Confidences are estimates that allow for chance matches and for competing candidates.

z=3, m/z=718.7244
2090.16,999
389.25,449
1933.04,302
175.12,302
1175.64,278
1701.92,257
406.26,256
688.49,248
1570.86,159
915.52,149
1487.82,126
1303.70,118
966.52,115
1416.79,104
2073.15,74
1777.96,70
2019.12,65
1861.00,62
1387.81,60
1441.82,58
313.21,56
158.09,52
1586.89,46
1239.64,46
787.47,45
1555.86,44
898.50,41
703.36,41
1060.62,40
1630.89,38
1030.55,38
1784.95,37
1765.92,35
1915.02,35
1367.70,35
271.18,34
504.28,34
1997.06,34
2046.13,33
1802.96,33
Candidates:
- (+229.16)-M(+15.99)FNEK(+229.16)DQLAVDTLR - very high
Molecular formula: C88[13C]8H158N22[15N]2O29S
Backbone bonds with an ion: 9 of 13
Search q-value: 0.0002
Organism: Staphylococcus aureus
Peak labels: 158.09 y1-NH3 | 175.12 y1 | 271.18 y2-NH3 | 389.25 y3 | 504.28 y4 | 703.36 b4-CH4SO | 787.47 y7 | 898.50 y8-NH3 | 915.52 y8 | 1030.55 y9 | 1060.62 b5-CH4SO | 1175.64 b6-CH4SO | 1239.64 b6 | 1303.70 b7-CH4SO | 1367.70 b7 | 1387.81 y10 | 1416.79 b8-CH4SO | 1487.82 b9-CH4SO | 1586.89 b10-CH4SO | 1630.89 y12 | 1701.92 b11-CH4SO | 1765.92 b11 | 1777.96 y13 | 1802.96 b12-CH4SO

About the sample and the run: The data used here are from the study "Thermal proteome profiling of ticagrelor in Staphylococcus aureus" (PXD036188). This one is from Staphylococcus aureus. Proteins were cut into peptides with trypsin. Mass spectrometer: Q Exactive.